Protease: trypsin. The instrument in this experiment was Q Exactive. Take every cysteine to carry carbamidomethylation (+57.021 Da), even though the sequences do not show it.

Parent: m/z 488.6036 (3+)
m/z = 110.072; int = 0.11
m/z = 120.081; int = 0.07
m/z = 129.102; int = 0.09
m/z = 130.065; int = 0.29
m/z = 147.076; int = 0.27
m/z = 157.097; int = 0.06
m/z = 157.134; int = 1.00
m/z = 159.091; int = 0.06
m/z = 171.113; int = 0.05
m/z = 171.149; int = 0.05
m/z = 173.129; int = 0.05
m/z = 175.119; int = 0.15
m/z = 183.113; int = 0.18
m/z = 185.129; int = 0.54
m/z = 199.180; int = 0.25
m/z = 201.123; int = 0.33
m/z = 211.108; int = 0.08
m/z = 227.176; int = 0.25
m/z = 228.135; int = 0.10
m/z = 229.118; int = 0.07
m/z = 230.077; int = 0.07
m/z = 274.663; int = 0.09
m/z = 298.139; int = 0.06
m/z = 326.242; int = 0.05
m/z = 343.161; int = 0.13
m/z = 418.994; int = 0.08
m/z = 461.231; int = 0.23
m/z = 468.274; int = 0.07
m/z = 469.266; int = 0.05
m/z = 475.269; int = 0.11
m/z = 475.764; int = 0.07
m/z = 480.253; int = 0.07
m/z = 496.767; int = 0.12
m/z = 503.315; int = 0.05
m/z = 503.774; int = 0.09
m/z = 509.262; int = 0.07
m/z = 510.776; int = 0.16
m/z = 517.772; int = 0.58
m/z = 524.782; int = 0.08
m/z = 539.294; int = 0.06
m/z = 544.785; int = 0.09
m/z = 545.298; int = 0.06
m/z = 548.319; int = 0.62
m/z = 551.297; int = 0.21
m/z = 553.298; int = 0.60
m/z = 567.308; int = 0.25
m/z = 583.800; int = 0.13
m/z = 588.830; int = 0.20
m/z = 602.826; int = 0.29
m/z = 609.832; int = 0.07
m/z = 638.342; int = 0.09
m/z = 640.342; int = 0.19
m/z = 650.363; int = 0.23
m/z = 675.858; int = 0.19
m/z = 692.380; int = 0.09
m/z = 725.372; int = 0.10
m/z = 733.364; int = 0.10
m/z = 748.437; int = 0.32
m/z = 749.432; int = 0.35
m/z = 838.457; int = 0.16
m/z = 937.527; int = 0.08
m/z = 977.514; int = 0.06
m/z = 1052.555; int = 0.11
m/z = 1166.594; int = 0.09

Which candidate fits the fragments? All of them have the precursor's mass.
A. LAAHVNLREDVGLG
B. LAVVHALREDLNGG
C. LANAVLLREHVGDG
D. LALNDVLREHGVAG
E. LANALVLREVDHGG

Answer: D
How many b and y ions match? 5 for A, 3 for B, 3 for C, 12 for D and 3 for E.

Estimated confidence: high
Marked peaks:
y2: 147.076
y7: 725.372
y8: 838.457
y9: 937.527
y9²⁺: 469.266
y10: 1052.555
y11: 1166.594
y11²⁺: 583.800
y12²⁺: 640.342
y13²⁺: 675.858
b2: 185.129
b11²⁺: 609.832
y3-H2O: 228.135
y10-H2O²⁺: 517.772
b12-H2O²⁺: 650.363
a2: 157.134
int(LND): 343.161
immonium H: 110.072